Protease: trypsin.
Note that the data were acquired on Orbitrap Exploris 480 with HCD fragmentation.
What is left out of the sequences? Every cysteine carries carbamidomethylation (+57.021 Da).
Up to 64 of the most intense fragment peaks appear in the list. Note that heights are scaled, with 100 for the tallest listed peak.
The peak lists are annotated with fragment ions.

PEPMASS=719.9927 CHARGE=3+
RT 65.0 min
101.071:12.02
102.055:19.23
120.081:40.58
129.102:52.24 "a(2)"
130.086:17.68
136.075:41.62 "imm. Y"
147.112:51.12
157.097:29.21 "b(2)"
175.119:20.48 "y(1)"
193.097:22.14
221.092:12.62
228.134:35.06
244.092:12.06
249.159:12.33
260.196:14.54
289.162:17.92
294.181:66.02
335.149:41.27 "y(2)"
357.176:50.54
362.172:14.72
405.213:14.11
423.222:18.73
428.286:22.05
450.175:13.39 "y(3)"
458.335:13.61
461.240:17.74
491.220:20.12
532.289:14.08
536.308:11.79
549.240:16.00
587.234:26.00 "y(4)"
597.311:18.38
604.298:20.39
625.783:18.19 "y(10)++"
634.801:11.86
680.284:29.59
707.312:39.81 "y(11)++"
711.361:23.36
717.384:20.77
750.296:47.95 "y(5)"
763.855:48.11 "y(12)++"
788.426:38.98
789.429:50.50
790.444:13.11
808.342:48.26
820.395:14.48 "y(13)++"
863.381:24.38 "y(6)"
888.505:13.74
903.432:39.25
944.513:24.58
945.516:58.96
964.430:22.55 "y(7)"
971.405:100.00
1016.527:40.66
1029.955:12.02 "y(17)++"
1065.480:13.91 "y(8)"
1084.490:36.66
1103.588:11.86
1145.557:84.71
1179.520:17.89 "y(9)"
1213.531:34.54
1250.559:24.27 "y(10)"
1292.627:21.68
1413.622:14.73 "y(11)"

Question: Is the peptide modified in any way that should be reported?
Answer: No.

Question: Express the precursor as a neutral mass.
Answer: 2156.956 Da = 3 × (m/z − 1.00728).

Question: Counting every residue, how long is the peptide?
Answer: Residues: 18.

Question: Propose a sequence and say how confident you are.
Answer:
* VGSDCILYANTTIYHDCR, confident
Probably co-isolated: FRLDNQEIEFK (2+), giving y(1) 147.11, y(2) 294.18, y(3) 423.22, b(4) 532.29, y(4) 536.31, b(7) 903.43, b(9) 1145.56, b(10) 1292.63